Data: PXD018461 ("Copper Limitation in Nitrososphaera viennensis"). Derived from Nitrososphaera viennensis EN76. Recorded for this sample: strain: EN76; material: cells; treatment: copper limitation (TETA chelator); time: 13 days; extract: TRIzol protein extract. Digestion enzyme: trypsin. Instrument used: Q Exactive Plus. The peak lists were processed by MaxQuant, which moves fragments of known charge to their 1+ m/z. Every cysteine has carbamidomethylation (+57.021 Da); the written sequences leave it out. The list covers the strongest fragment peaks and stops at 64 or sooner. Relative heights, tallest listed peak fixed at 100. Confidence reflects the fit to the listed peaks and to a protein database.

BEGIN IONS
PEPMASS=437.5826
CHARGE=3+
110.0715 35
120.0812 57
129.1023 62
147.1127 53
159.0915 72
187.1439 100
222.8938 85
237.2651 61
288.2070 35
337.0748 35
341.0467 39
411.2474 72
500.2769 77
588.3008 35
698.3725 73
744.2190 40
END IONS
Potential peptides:
1) LRETITWHVR | 90%
Modifications: none | Formula: C59H95N19O15 | Calculated monoisotopic mass: 1309.7255 Da | Mass error: +0.4 ppm | Explained intensity: 35% | Neutral mass: 1309.726 Da | Order not shown by the fragments: L1-T4, T6-W7, H8-R10
Marked peaks:
y3+ 411.2474
y5+ 698.3725
b4+ 500.2769
imm(H) 110.0715
imm(W) 159.0915